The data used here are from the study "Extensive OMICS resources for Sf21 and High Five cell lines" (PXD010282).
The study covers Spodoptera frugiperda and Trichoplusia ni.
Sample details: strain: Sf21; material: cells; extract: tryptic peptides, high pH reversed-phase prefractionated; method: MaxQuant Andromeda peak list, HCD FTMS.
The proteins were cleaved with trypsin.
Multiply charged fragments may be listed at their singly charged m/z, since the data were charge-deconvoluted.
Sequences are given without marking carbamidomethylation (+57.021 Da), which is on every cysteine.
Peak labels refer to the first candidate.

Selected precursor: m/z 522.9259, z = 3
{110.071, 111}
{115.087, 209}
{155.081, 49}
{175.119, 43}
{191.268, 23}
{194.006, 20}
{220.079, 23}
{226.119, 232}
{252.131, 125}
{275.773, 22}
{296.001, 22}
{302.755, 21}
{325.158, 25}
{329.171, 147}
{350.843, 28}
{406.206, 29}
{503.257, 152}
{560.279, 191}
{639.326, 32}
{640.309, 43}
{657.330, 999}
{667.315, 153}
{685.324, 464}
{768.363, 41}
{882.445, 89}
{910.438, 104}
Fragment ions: 175.119 [y1 +R]; 406.206 [y4 +SSG]; 503.257 [y5 +P]; 252.131 [y5++]; 560.279 [y6 +G]; 657.330 [y7 +P]; 329.171 [y7++]; 882.445 [y9 +PQ]; 685.324 [b6]; 910.438 [b8 +PQ]; 639.326 [y7-H2O]; 640.309 [y7-NH3]; 768.363 [y8-NH3]; 667.315 [b6-H2O]; 155.081 [PG internal]; 226.119 [PQ internal]
Candidate sequences:
1. RPQESSPQPGPSSGR: 0.90
Modified residues: none; Formula: C63H103N23O24; Error: +0.8 ppm; Matched intensity: 85%; Order not fixed by the main ion series: R1-S6, P7-Q8, S12-G14